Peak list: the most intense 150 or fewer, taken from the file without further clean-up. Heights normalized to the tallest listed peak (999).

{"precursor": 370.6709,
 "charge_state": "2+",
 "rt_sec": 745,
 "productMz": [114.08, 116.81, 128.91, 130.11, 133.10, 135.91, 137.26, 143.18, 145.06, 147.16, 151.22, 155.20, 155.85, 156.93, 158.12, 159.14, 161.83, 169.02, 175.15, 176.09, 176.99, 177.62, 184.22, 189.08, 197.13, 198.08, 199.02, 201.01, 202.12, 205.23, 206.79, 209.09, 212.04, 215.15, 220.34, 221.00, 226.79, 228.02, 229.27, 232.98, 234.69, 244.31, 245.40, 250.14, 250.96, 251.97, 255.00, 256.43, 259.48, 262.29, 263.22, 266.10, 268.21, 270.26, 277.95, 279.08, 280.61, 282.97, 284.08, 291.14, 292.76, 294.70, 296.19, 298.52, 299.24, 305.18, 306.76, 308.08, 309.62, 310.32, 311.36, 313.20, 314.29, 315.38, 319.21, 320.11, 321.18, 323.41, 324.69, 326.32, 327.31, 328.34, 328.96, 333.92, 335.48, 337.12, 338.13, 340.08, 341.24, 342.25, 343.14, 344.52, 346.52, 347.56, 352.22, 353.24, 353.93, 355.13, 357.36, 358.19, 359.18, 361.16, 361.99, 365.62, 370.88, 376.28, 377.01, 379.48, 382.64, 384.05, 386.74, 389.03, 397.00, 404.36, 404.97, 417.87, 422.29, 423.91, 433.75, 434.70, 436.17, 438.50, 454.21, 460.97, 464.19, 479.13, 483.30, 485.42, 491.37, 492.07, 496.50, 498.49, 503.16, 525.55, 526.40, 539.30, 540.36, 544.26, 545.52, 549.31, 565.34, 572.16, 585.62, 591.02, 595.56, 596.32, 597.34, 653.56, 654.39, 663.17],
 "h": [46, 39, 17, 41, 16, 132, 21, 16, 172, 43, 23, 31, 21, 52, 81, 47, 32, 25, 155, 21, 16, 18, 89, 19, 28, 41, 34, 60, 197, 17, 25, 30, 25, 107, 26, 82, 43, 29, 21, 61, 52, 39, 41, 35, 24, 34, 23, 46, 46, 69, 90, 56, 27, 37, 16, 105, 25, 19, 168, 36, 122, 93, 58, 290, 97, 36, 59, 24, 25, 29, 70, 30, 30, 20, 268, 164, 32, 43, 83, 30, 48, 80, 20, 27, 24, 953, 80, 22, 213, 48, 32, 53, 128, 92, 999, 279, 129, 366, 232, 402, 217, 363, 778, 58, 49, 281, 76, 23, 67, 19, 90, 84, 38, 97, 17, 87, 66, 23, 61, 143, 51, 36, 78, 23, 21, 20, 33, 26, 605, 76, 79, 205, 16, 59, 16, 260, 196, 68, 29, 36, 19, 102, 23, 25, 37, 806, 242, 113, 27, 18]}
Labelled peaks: {"175.15": "y1 +R", "319.21": "y3 +GS", "376.28": "y4 +G", "539.30": "y5 +Y", "596.32": "y6 +G", "145.06": "b2 +SG", "202.12": "b3 +G", "422.29": "b5 +YG", "158.12": "y1-NH3", "361.99": "prec-H2O²⁺", "597.34": "y6+i"}
Call: SGGYGGSR - 0.99
PTMs: none
Elemental formula: C29H45N11O12
Monoisotopic mass: 739.3249 Da
Precursor mass error: +3.1 ppm
Protein's organism: Homo sapiens
Residues the ladder does not order: S1-G2, G6-S7

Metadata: This sample is of Homo sapiens origin. Conditions of this sample: strain: ABC-1; material: cells; health: lung adenocarcinoma. The protein sample was treated with trypsin for digestion. The instrument in this experiment was LTQ Orbitrap; ions were fragmented by CID. Low-resolution MS/MS; allow 0.5 m/z on fragment masses.